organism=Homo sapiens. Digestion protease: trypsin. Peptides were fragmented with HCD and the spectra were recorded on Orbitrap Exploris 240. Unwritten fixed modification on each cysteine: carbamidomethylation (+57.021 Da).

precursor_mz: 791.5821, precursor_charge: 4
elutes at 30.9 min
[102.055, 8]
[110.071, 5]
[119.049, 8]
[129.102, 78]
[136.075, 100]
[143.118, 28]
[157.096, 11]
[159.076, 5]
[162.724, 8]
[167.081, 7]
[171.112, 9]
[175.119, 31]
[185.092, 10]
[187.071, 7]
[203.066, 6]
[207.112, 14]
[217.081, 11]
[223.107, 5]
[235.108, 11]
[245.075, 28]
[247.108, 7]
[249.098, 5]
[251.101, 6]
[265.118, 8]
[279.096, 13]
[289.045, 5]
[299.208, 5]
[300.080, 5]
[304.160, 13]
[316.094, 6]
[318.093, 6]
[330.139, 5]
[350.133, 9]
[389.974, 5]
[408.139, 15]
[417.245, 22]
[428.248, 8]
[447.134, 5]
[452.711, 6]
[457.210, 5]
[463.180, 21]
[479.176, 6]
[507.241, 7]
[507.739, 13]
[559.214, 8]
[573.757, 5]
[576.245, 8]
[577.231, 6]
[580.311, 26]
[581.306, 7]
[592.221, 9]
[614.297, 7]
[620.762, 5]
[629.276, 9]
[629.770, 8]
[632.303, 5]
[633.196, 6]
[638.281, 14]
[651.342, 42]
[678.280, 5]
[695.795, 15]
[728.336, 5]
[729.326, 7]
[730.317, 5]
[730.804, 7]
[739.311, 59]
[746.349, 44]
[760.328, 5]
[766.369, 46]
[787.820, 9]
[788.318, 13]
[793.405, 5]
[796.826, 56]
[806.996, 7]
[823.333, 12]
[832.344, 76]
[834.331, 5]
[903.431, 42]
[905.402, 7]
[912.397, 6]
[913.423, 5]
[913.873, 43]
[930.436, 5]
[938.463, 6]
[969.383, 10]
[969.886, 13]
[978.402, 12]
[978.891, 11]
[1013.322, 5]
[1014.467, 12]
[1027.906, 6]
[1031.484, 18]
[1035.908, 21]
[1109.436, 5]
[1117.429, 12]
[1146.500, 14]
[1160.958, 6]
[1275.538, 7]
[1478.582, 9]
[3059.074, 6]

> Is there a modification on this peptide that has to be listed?
Yes, record oxidation on M6.

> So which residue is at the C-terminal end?
Arginine, written R.

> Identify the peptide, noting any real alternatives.
GLKEGM[Oxidation]NPSYDEYADSDEDQHDAYLER
Conf.: 0.99

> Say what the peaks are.
  175.12 y1
  304.16 y2
  417.25 y3
  580.31 y4
  651.34 y5
  766.37 y6
  903.43 y7
  1031.48 y8
  1146.50 y9
  573.76 y9++
  1275.54 y10
  638.28 y10++
  695.80 y11++
  739.31 y12++
  796.83 y13++
  832.34 y14++
  913.87 y15++
  978.40 y16++
  1035.91 y17++
  1117.43 y18++
  1160.96 y19++
  171.11 b2
  299.21 b3
  428.25 b4
  632.30 b6
  746.35 b7
  930.44 b9
  1014.47 y8-NH3
  507.24 y8-H2O++
  507.74 y8-NH3++
  629.28 y10-H2O++
  629.77 y10-NH3++
  730.80 y12-NH3++
  787.82 y13-H2O++
  788.32 y13-NH3++
  823.33 y14-H2O++
  969.38 y16-H2O++
  969.89 y16-NH3++
  614.30 b6-H2O
  728.34 b7-H2O
  729.33 b7-NH3
  457.21 b9-NH3++
  143.12 a2
  157.10 internal PS-CO
  159.08 internal EG-CO
  167.08 internal PS-H2O
  185.09 internal PS
  187.07 internal EG
  203.07 internal DS
  207.11 internal YA-CO
  217.08 internal DE-CO
  223.11 internal SY-CO
  235.11 internal YA
  245.08 internal DE
  251.10 internal SY
  279.10 internal YD
  300.08 internal DSD-H2O
  318.09 internal DSD
  350.13 internal YAD
  408.14 internal YDE
  447.13 internal DSDE
  463.18 internal PSYD
  479.18 internal DEYA
  592.22 internal PSYDE
  102.06 Imm-E
  110.07 Imm-H
  136.08 Imm-Y

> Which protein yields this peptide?
FACT complex subunit SSRP1 (SSRP1, Q08945), residues 429 to 455.

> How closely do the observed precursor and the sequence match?
A theoretical m/z of 791.5822 puts the error at -0.1 ppm.